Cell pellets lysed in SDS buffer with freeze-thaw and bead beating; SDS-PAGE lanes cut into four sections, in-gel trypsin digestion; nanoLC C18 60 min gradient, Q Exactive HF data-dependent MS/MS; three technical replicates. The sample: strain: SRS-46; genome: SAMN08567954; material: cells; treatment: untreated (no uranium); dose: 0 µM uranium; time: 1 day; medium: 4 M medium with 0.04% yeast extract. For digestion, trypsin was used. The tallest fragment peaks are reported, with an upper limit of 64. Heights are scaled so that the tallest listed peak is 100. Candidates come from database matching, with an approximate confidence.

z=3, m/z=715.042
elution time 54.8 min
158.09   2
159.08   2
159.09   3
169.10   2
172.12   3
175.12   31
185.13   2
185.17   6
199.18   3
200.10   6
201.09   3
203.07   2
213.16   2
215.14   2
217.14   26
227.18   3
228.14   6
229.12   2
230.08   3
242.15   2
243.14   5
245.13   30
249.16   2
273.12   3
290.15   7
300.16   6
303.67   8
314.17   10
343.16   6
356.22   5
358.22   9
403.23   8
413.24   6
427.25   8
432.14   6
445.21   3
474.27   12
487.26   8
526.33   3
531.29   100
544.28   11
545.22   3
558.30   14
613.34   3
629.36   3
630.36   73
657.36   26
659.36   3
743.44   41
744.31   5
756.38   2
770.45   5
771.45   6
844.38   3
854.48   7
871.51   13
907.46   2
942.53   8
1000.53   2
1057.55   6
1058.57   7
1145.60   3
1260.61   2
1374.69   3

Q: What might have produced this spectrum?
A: MLIEAVLNDSDAQLVGALDR (confidence 0.99)

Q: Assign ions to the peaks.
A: 531.29 -> y5, 630.36 -> y6, 743.44 -> y7, 175.12 -> y1, 245.13 -> b2, 657.36 -> b6, 217.14 -> a2, 558.30 -> b5, 871.51 -> y8, 474.27 -> y4, 314.17 -> int(IEA), 358.22 -> b3, 403.23 -> y3, 942.53 -> y9, 427.25 -> y8-H2O^2+, 487.26 -> b4, 290.15 -> y2, 854.48 -> y8-NH3, 1058.57 -> y10 isotope, 413.24 -> int(IEAV), 228.14 -> int(LN), 185.17 -> int(VL-CO), 200.10 -> int(AQ), 343.16 -> int(LND), 300.16 -> int(EAV), 432.14 -> int(NDSD), 1057.55 -> y10, 243.14 -> int(IE), 770.45 -> b7, 356.22 -> int(LIE), 230.08 -> int(ND), 227.18 -> int(LI), 199.18 -> int(LI-CO), 201.09 -> int(EA), 273.12 -> y2-NH3, 242.15 -> int(QL), 213.16 -> int(VL), 203.07 -> int(DS), 229.12 -> int(LD), 215.14 -> int(IE-CO), 158.09 -> y1-NH3, 185.13 -> int(AL)

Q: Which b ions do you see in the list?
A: b2, b3, b4, b5, b6 and b7.

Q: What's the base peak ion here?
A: m/z 531.29 is labelled y5, which refers to the last 5 residues (GALDR), charge 1+.

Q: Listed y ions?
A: y1, y2, y3, y4, y5, y6, y7, y8, y9 and y10.